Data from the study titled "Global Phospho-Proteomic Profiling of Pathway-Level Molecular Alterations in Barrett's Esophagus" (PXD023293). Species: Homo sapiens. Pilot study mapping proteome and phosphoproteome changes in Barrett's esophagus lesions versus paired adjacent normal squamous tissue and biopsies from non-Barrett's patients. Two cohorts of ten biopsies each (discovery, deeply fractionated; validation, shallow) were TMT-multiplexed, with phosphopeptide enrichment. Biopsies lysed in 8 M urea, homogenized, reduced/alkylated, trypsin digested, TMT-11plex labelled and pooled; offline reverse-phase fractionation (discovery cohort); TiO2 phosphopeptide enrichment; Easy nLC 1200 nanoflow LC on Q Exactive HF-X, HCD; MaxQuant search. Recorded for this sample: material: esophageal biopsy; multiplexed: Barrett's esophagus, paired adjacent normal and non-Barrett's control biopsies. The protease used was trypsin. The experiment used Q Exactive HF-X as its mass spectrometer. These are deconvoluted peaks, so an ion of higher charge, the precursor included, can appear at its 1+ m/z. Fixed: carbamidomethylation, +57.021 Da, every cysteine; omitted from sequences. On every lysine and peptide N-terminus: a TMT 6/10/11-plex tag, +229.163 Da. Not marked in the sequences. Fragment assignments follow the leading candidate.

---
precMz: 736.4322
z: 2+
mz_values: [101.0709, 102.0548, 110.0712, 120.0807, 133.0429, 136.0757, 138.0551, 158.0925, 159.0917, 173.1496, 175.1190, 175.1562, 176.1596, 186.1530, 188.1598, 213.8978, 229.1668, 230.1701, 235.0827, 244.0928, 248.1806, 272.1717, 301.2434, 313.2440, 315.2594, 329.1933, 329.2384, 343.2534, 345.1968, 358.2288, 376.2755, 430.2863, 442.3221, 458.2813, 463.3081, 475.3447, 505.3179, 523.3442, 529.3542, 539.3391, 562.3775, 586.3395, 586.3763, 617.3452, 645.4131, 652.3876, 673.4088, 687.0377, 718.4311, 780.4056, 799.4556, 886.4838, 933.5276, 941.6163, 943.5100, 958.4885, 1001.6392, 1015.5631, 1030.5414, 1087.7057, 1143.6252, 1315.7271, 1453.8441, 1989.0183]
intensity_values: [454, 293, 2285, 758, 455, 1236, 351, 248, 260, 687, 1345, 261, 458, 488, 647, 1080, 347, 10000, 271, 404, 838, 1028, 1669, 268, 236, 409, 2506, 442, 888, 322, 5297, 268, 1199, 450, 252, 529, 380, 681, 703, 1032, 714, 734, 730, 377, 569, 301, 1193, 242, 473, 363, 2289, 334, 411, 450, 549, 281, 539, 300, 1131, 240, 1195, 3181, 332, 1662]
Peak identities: 136.0757 is imm. Y, 230.1701 is tag ion, 301.2434 is a1, 329.2384 is b1, 376.2755 is y1, 442.3221 is b2, 529.3542 is b3, 539.3391 is y2, 586.3763 is b4, 645.4131 is a5, 673.4088 is b5, 799.4556 is y4, 886.4838 is y5, 933.5276 is b7, 943.5100 is y6, 1030.5414 is y7, 1143.6252 is y8
Proposed sequence: VLSGSPYYK [high]
Mods: only the fixed ones | Elemental formula: C64[13C]8H112N12[15N]2O18 | Theoretical neutral mass: 1470.8488 Da | Precursor error: +0.7 ppm | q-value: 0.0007 | Stretches of unproven order: P6-Y7